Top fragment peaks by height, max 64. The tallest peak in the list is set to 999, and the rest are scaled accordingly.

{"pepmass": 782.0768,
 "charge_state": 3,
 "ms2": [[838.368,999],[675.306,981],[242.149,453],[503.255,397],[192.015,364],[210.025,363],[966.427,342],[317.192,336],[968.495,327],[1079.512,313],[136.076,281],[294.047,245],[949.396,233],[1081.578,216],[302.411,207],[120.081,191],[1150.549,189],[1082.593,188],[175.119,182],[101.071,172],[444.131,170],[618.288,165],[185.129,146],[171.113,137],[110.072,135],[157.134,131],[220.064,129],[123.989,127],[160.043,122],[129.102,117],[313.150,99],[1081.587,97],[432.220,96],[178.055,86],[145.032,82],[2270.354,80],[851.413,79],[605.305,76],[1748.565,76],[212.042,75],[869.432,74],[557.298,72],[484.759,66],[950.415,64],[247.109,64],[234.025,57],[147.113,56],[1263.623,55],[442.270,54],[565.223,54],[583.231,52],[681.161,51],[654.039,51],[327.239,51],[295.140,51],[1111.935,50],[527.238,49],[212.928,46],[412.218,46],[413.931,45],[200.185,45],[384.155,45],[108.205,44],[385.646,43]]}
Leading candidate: LGAVSEPNTVLLALQYGDADAAR, probability 75% / LGAISDPNTVLLALQYGDADAAR, probability 15%
Precursor neutral mass: 2343.209 Da
Annotation for the leading candidate:
101.071	imm. Q
136.076	imm. Y
157.134	int LA-28
171.113	b2
175.119	y1
185.129	int LA
242.149	b3
295.140	int PNT-18
313.150	int PNT
317.192	y3
412.218	int PNTV
432.220	y4
503.255	y5
557.298	b6
618.288	y6
675.306	y7
838.368	y8
851.413	b9-18
869.432	b9
949.396	y9-17
966.427	y9
968.495	b10
1079.512	y10
1081.587	b11
1150.549	y11
1263.623	y12

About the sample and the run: Proteolysis: trypsin. MS instrument: Orbitrap Fusion. Note that fragments of known charge are reported as if singly charged.